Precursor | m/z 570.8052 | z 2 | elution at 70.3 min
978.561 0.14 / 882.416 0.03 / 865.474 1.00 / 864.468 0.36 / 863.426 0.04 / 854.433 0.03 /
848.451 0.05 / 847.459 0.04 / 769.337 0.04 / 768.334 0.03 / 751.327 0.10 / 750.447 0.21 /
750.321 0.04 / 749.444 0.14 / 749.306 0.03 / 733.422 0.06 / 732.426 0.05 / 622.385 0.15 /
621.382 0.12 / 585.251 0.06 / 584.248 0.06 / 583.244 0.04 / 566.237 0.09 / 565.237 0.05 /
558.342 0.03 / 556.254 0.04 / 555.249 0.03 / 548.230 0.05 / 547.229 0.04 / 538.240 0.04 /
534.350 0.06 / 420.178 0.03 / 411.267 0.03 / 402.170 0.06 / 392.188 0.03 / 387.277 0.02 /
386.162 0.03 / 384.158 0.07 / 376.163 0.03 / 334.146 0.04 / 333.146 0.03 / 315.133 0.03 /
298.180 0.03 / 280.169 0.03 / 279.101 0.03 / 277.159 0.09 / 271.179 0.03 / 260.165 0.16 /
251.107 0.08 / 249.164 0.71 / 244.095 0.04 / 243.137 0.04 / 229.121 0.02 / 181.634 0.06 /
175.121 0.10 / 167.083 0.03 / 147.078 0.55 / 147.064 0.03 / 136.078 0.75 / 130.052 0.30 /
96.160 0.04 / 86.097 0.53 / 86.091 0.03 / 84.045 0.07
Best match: YIDQSFVLR
ID confidence: 99%
Mods: none | Calculated monoisotopic mass: 1139.5975 Da | Explained intensity: 42% | Measured neutral mass: 1139.596 Da | Residues whose order the peaks leave open: Y1-I2, V7-L8
Ion assignments: {"175.121": "y1", "387.277": "y3", "534.350": "y4", "621.382": "y5", "749.444": "y6", "864.468": "y7", "277.159": "b2", "392.188": "b3", "271.179": "y2-NH3", "732.426": "y6-NH3", "249.164": "a2", "84.045": "Imm-Q-NH3", "86.097": "Imm-L/I", "136.078": "Imm-Y"}

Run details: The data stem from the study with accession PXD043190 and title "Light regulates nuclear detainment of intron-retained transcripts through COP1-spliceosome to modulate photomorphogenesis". The sample originates from Arabidopsis thaliana. The protease used was trypsin. Setup: Orbitrap Fusion, HCD.